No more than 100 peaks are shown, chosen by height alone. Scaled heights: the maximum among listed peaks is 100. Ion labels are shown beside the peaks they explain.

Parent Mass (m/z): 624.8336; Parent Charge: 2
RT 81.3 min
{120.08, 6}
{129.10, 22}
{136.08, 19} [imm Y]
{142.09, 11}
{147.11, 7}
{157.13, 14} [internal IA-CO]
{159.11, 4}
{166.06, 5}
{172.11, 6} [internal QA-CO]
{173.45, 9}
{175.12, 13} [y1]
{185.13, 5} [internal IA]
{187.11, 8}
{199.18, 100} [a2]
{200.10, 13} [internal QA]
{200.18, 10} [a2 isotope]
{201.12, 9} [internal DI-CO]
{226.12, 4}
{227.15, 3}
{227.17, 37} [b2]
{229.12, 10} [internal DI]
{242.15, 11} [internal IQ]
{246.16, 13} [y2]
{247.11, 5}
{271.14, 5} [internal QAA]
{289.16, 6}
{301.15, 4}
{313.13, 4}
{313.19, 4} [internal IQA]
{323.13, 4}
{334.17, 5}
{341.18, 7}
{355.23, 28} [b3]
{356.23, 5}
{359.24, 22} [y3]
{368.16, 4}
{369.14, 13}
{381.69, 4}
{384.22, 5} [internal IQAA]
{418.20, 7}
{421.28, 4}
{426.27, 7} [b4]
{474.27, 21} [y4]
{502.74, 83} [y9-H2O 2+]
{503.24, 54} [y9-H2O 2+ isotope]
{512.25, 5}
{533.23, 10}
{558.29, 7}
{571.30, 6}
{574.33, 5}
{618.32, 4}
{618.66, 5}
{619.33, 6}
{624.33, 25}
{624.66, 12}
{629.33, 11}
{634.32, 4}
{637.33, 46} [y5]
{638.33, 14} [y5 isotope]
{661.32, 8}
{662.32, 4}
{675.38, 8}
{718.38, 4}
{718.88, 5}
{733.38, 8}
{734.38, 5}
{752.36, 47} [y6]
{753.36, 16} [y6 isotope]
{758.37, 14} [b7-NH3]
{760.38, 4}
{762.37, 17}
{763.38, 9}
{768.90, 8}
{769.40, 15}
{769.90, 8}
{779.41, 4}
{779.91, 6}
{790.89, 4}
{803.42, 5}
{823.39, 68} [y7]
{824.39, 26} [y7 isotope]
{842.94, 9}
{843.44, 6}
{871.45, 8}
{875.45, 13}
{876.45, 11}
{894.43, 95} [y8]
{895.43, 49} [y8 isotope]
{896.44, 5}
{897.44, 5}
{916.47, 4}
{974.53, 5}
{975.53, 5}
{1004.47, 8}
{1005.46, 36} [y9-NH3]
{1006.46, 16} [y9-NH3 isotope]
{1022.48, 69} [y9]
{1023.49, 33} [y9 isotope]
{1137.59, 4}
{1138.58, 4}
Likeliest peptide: LIQAADYDIAR (confidence 99%)
Modifications: none | Chemical formula: C55H89N15O18 | Precursor mass error: +1.3 ppm | Matched intensity: 69% | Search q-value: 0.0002 | Protein match: ATP-dependent Clp protease ATP-binding subunit ClpX (clpX, C0D189) | Protein positions: 167-177

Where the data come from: Digestion enzyme: trypsin. Instrument = Orbitrap Fusion.